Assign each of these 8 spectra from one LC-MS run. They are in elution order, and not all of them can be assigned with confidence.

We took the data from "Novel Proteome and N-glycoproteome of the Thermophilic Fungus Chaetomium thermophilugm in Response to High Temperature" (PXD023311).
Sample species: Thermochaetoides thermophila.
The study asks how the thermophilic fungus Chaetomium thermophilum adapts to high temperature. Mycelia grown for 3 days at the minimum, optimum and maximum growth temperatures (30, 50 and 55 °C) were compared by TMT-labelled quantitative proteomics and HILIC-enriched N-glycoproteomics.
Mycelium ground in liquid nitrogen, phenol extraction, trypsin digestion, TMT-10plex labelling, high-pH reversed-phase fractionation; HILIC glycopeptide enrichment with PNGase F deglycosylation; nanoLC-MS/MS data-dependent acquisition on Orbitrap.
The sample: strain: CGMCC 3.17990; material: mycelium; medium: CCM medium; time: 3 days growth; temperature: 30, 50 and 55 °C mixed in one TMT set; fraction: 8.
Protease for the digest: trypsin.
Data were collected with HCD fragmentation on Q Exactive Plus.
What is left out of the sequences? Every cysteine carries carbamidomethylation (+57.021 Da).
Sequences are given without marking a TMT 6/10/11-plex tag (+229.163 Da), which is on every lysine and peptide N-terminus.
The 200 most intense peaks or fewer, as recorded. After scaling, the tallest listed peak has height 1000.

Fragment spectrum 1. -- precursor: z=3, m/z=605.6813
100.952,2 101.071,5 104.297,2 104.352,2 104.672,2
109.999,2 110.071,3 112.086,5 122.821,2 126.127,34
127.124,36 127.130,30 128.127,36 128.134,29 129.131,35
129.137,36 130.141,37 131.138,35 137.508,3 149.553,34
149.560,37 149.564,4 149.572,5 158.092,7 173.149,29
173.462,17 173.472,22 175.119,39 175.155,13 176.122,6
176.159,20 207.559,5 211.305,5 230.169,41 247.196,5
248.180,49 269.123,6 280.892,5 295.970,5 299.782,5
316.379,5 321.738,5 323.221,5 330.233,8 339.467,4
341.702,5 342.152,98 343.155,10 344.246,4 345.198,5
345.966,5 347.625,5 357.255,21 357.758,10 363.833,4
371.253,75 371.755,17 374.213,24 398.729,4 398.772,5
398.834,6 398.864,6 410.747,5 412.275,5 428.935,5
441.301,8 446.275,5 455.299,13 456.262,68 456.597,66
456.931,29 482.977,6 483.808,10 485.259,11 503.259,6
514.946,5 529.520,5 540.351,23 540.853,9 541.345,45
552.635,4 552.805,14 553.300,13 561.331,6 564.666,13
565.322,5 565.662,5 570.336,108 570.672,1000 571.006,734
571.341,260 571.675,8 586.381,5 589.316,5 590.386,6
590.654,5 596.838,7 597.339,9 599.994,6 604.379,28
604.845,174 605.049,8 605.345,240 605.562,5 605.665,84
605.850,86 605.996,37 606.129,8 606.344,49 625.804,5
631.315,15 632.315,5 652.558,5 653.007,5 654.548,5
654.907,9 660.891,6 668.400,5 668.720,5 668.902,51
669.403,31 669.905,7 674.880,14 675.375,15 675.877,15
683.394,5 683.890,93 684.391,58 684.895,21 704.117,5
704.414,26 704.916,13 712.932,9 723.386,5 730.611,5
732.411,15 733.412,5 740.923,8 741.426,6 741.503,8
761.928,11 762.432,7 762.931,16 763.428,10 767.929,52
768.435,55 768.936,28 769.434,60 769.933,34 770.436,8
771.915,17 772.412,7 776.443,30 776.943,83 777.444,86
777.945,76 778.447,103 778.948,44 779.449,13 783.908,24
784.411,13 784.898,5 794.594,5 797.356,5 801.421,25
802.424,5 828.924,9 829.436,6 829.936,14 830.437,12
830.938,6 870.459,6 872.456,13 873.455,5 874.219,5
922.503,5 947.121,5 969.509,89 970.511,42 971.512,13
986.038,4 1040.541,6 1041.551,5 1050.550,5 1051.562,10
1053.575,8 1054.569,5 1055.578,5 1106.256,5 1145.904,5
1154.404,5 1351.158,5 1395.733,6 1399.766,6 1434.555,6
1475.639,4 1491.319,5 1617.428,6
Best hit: not identified

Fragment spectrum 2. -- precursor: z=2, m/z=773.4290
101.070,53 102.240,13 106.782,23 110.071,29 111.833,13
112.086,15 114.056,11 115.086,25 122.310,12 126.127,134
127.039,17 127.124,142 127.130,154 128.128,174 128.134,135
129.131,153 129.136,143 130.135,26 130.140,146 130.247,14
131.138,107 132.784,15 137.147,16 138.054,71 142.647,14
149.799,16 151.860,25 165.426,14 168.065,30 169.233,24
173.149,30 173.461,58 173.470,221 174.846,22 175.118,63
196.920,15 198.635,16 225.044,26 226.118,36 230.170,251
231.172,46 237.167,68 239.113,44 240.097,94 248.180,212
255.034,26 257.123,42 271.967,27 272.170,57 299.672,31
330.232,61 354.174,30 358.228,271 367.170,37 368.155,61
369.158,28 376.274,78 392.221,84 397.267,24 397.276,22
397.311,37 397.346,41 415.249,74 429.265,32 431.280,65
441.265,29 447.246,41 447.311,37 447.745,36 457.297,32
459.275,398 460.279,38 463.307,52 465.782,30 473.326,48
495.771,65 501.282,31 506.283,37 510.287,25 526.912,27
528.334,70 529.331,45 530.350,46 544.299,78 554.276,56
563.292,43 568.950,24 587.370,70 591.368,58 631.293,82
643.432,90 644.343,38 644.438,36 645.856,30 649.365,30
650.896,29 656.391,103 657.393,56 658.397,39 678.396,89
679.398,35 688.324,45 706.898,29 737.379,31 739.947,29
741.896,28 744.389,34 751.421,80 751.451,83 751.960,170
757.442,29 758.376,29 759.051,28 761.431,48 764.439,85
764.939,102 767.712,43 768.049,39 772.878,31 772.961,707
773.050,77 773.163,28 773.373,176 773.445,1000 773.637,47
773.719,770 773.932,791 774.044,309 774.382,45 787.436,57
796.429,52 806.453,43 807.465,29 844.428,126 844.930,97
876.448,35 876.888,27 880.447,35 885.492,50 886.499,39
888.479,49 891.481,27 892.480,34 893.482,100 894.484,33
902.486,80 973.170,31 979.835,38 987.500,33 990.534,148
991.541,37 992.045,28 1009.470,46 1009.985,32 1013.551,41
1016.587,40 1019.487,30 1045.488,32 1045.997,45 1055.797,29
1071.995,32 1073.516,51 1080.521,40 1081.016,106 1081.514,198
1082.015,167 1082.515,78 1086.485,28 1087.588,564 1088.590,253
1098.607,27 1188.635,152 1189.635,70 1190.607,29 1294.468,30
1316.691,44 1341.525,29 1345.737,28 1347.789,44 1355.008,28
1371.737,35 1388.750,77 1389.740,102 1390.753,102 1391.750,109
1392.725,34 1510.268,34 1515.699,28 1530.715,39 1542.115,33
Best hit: QTPPPPPTGPTAR [80%]; or another sequence or form [20%]
Labelled peaks: y11 at 1087.588, b2 at 459.275, b1 at 358.228, y11 M+1 at 1088.590, whole tag at 230.170, tag reporter at 128.128, tag reporter at 127.130, tag reporter at 129.131, y12 at 1188.635, y10 at 990.534, tag reporter at 130.140, tag reporter at 129.136, tag reporter at 127.124, tag reporter at 128.134, tag reporter at 126.127, tag reporter at 131.138, y9 at 893.482, y11^2 at 544.299, a3 at 528.334, y12 M+1 at 1189.635, y10^2 at 495.771, a2 at 431.280, y1 at 175.118, a1 at 330.232, imm. Q at 101.070, y8 at 796.429, whole tag M+1 at 231.172, y9^2 at 447.246, b2 M+1 at 460.279, y10 M+1 at 991.541, y9^2 M+1 at 447.745, b12 at 1371.737, y9-17 at 876.448, y9 M+1 at 894.484, b2-18 at 441.265, tag reporter at 130.135, imm. R-17 at 112.086

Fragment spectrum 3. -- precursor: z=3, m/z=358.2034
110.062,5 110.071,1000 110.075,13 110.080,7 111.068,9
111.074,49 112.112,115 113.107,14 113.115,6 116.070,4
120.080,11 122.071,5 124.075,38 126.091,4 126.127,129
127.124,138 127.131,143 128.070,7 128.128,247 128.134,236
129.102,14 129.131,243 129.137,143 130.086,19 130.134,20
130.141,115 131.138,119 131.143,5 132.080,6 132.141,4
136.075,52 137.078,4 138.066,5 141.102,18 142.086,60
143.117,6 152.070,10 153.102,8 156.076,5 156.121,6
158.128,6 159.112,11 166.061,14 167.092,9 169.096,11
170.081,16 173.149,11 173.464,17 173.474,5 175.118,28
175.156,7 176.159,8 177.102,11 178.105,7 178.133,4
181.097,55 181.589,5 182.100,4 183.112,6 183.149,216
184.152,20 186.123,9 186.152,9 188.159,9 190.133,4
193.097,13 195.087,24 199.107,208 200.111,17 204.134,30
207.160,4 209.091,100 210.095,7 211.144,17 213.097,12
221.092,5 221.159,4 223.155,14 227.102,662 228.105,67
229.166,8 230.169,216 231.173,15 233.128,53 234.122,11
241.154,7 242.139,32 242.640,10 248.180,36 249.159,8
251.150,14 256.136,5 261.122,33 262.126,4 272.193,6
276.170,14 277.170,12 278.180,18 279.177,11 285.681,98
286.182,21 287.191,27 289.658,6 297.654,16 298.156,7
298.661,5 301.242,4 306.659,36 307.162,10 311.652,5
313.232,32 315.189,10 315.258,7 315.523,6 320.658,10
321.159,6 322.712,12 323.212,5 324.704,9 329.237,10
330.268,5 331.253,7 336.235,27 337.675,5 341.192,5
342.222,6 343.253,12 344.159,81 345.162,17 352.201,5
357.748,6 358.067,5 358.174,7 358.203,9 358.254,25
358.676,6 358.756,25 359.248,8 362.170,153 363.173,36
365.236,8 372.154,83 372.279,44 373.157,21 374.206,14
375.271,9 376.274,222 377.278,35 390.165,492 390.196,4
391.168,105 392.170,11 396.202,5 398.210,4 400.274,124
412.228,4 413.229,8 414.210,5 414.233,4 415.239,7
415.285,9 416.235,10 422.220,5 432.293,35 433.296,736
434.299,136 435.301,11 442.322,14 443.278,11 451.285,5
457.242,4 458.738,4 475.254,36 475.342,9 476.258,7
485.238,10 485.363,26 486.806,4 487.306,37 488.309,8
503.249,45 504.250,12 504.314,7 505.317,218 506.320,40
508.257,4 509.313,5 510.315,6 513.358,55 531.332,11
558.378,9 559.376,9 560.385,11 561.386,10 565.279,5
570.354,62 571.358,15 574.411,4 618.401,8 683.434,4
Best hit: no confident match

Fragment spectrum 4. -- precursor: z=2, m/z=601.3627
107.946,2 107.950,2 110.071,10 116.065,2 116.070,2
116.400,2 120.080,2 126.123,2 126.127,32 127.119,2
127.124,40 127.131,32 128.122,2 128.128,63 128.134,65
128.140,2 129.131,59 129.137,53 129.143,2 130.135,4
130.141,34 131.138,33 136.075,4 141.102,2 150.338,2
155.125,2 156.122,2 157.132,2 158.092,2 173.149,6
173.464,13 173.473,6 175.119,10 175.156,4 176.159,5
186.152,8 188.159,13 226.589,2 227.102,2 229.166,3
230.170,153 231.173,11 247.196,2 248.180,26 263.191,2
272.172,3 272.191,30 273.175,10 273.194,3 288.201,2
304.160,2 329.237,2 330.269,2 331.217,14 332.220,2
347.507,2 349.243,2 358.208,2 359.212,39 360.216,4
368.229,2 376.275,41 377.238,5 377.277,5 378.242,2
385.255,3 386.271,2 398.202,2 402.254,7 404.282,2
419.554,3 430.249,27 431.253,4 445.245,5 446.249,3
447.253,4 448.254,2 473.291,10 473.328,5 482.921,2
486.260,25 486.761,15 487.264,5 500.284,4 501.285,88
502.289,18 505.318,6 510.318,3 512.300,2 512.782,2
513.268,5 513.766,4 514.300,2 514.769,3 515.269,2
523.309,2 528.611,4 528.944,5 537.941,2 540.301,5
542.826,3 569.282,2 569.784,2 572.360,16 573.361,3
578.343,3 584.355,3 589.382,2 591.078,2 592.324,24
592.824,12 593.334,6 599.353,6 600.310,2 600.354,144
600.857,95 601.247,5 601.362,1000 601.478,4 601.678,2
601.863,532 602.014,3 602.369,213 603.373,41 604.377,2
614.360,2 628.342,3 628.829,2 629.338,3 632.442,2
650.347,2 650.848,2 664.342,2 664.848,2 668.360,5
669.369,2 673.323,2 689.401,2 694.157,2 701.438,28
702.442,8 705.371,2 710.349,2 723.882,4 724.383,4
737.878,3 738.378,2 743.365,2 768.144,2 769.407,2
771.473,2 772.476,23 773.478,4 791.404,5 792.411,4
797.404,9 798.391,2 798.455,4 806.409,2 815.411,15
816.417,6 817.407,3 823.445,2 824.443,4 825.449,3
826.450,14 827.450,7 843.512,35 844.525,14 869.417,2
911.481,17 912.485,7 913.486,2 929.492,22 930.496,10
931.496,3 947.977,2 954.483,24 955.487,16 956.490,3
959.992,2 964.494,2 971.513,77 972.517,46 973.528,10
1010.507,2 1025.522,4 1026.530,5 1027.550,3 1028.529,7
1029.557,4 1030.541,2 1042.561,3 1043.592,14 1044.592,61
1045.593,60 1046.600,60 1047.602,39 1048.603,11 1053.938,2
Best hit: EAAVPEK [50%]; or another sequence or form [50%]
Labelled peaks: precursor^2 at 601.362, precursor^2 M+1 at 601.863, precursor^2 M+2 at 602.369, whole tag at 230.170, b3 at 501.285, tag reporter at 128.134, tag reporter at 128.128, tag reporter at 129.131, tag reporter at 129.137, y1 at 376.275, tag reporter at 127.124, b1 at 359.212, y6 at 843.512, tag reporter at 130.141, tag reporter at 131.138, tag reporter at 126.127, tag reporter at 127.131, y4 at 701.438, b2 at 430.249, y5 at 772.476, b3 M+1 at 502.289, a1 at 331.217, b6 at 826.450, whole tag M+1 at 231.173, a3 at 473.291, y4 M+1 at 702.442, a2 at 402.254, b6 M+1 at 827.450, y2 at 505.318, y1 M+1 at 377.277, b2 M+1 at 431.253, y5 M+1 at 773.478, b1 M+1 at 360.216, a6 at 798.455, tag reporter at 130.135, y3-18 at 584.355, a1 M+1 at 332.220, tag reporter at 128.140, tag reporter at 128.122, tag reporter at 129.143, tag reporter at 126.123, tag reporter at 127.119

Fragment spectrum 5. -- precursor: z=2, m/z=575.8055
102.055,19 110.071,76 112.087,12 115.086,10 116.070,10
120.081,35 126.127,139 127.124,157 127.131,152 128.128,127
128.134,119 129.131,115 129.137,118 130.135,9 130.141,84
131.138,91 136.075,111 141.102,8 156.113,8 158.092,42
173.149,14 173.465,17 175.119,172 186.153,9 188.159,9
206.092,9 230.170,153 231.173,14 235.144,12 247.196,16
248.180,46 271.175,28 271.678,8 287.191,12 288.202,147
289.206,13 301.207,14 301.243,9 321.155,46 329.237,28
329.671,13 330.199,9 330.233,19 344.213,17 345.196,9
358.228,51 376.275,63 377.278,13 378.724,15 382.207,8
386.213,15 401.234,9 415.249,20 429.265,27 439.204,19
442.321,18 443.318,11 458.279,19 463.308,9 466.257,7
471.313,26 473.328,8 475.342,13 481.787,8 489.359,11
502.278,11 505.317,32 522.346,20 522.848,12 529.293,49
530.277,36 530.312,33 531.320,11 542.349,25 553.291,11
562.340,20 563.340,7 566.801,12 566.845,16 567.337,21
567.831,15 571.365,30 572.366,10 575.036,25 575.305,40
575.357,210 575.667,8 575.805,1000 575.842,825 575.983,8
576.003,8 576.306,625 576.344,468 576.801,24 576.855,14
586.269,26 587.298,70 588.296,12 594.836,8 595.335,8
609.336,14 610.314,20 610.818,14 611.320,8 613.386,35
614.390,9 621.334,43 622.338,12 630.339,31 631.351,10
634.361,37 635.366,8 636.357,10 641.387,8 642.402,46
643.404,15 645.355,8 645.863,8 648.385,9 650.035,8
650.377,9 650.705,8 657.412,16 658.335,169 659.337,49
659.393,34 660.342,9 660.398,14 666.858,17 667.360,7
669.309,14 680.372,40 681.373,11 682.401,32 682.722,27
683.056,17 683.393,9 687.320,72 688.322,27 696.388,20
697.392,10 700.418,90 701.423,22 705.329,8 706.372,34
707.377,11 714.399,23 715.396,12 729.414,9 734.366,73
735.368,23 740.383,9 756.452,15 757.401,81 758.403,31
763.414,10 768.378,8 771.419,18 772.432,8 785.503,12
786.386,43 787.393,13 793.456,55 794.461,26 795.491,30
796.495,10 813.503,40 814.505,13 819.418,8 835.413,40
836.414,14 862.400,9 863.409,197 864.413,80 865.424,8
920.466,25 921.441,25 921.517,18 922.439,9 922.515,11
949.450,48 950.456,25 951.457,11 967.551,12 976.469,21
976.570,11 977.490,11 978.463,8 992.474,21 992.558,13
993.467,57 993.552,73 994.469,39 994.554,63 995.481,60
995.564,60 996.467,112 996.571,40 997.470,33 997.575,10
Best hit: GGGEGFELR [90%]
PTMs: only the fixed ones; Molecular formula: C47[13C]4H80N13[15N]O16; Intensity explained: 37%; Bonds covered: 8 of 8
Labelled peaks: precursor^2 at 575.805, b7 at 863.409, y1 at 175.119, tag reporter at 127.124, whole tag at 230.170, tag reporter at 127.131, y2 at 288.202, tag reporter at 126.127, tag reporter at 128.128, tag reporter at 128.134, tag reporter at 129.137, tag reporter at 129.131, tag reporter at 131.138, tag reporter at 130.141, b7 M+1 at 864.413, b6 at 734.366, b5 at 587.298, y5 at 621.334, y1-17 at 158.092, a7 at 835.413, b4 at 530.277, imm. F at 120.081, a6 at 706.372, y2-17 at 271.175, b6 M+1 at 735.368, imm. E at 102.055, b2 at 344.213, a7 M+1 at 836.414, whole tag M+1 at 231.173, y2 M+1 at 289.206, precursor-18^2 at 566.801, y5 M+1 at 622.338, imm. R-17 at 112.087, b1 at 287.191, a4 at 502.278, a6 M+1 at 707.377, tag reporter at 130.135, b3 at 401.234, b7 M+2 at 865.424
Likely interfering peptide: QIAASIYR/2 at m/z 575.84, with b2 at 471.313, b3 at 542.349, y5 at 609.336, b4 at 613.386, y6 at 680.372, b5 at 700.418, y7 at 793.456, b6 at 813.503, b7 at 976.570

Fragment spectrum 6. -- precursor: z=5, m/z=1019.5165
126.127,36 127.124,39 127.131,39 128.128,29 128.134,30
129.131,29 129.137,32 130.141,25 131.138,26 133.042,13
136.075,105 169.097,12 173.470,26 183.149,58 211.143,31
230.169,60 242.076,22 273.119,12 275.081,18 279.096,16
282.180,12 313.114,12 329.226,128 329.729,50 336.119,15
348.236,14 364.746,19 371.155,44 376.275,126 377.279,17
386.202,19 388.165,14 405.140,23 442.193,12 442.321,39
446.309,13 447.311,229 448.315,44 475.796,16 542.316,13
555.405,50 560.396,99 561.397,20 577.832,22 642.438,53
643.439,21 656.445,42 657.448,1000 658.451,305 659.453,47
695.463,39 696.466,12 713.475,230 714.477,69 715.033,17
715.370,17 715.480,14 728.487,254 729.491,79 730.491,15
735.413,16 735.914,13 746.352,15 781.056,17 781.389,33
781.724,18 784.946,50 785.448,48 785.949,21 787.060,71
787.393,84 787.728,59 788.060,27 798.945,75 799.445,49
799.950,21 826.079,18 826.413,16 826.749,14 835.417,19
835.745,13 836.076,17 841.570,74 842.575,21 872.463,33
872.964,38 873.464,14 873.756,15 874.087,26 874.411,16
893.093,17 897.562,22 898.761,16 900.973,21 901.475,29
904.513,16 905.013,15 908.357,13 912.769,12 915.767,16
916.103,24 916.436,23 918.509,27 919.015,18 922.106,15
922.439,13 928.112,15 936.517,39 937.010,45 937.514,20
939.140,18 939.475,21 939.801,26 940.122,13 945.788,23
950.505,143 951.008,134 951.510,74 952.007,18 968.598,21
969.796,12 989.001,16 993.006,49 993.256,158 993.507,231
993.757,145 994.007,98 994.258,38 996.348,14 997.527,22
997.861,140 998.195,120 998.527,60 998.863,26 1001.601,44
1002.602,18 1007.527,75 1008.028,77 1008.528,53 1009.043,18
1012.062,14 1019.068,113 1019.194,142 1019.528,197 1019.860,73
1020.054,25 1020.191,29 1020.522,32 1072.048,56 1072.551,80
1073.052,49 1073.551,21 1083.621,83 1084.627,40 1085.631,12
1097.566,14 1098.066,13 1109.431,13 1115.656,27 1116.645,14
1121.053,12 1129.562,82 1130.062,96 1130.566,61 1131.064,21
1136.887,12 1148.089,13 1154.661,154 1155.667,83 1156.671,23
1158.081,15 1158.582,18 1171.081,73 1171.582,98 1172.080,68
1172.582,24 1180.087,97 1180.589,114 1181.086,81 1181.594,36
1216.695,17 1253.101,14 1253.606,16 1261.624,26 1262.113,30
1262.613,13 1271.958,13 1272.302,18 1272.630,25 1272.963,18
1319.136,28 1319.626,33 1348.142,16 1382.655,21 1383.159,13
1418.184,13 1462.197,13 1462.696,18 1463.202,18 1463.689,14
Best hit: no confident match

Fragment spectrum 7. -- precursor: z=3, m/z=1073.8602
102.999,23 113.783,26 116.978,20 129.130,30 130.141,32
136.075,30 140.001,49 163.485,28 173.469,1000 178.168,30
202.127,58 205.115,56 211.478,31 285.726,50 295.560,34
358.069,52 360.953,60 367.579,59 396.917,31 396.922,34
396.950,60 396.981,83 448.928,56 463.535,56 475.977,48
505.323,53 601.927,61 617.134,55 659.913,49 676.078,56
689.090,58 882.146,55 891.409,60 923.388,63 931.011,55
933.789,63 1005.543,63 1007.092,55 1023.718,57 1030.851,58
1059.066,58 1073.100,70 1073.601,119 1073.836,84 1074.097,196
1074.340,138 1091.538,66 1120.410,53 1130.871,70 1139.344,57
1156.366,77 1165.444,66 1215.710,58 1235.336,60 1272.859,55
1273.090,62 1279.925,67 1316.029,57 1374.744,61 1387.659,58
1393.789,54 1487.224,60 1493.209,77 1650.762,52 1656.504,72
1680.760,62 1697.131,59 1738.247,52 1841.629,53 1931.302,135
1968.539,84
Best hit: no peptide assigned

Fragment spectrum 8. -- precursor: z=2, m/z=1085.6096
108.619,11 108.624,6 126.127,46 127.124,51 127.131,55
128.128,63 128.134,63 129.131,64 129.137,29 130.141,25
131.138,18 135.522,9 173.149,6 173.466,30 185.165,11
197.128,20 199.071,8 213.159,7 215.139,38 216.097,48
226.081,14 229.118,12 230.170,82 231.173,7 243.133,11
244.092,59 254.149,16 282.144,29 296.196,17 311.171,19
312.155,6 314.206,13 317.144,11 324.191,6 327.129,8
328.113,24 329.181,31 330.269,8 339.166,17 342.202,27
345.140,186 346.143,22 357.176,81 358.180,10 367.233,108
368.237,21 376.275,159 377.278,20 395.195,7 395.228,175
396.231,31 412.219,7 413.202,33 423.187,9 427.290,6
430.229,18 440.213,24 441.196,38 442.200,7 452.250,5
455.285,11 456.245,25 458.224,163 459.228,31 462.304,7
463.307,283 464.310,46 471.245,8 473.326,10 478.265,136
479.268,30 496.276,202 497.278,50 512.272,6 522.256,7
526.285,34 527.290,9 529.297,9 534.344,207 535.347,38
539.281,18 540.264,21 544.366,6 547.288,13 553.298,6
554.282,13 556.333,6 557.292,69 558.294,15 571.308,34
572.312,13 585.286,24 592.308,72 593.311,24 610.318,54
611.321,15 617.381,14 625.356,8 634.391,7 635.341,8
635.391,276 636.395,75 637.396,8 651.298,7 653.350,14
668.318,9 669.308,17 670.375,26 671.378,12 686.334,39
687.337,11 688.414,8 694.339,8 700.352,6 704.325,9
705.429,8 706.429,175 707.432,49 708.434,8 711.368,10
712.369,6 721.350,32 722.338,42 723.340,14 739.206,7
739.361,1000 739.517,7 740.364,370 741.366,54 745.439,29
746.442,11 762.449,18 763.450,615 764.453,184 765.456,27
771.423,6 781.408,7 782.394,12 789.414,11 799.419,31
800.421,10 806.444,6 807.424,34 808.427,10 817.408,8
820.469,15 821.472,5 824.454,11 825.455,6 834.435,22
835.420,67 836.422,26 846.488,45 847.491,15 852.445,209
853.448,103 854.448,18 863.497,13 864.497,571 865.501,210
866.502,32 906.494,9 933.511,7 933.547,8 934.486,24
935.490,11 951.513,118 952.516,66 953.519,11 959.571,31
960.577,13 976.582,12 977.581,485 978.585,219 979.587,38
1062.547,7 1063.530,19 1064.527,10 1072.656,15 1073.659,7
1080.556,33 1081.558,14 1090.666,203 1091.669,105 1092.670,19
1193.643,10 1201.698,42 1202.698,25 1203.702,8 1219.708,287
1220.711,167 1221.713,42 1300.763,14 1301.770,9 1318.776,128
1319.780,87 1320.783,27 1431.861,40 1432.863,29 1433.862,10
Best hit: unassigned